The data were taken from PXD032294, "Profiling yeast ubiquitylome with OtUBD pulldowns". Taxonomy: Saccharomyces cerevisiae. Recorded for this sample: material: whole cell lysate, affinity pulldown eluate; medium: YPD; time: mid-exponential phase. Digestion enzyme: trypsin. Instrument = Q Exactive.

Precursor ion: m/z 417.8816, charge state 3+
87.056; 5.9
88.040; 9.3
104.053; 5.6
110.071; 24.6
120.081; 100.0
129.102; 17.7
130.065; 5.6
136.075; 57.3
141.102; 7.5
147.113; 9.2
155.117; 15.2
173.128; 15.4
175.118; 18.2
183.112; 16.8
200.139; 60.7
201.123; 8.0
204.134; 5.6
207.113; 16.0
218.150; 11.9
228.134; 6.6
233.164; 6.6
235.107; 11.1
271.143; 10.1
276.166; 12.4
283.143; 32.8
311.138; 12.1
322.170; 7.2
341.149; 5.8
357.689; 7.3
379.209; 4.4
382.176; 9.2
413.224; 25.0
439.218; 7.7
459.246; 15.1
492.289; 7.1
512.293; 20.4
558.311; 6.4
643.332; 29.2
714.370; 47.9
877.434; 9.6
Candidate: NLFYAMVHTR
Certainty: very high, 99%
PTMs: none; Elemental formula: C57H86N16O14S; Mass error: -0.0 ppm; Bonds covered: 8 of 9; Species: Saccharomyces cerevisiae; Order not fixed by the main ion series: N1-L2
Identified fragments: 87.056 a1, 104.053 imm. M, 110.071 imm. H, 120.081 imm. F, 136.075 imm. Y, 175.118 y1, 200.139 a2, 207.113 y3++, 228.134 b2, 235.107 internal YA, 276.166 y2, 283.143 internal FY-CO, 311.138 internal FY, 322.170 y5++, 357.689 y6++, 382.176 internal FYA, 413.224 y3, 439.218 y7++, 512.293 y4, 643.332 y5, 714.370 y6, 877.434 y7